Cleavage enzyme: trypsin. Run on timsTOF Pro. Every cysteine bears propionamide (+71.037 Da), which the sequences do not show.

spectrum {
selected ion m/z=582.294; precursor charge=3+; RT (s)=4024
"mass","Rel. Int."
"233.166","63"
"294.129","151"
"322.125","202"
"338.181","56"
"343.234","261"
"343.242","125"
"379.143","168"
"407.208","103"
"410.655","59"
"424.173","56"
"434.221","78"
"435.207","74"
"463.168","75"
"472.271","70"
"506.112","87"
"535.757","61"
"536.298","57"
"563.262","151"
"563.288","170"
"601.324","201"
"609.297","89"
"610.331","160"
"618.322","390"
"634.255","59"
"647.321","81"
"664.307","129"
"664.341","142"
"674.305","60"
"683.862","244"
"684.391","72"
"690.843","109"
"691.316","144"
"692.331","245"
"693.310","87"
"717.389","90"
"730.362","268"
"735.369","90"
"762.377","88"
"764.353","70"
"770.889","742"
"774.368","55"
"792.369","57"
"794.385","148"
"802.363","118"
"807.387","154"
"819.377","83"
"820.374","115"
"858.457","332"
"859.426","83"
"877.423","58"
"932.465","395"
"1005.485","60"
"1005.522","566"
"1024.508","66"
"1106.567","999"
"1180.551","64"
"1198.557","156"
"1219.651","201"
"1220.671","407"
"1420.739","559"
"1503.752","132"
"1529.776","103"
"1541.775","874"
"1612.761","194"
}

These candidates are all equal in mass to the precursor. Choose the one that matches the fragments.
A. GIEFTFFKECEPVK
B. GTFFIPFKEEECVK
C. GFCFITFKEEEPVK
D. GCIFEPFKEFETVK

Option C. How many b and y ions match? 2 for A, 0 for B, 12 for C and 0 for D.

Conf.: very strong
Peak labels: 343.234 [y3], 379.143 [b3], 435.207 [int. CFI], 472.271 [y4], 563.288 [y13³⁺], 601.324 [y5], 610.331 [y10²⁺], 683.862 [y11²⁺], 693.310 [b11-NH3²⁺], 730.362 [y6], 762.377 [y12-NH3²⁺], 770.889 [y12²⁺], 858.457 [y7], 1005.522 [y8], 1106.567 [y9], 1219.651 [y10]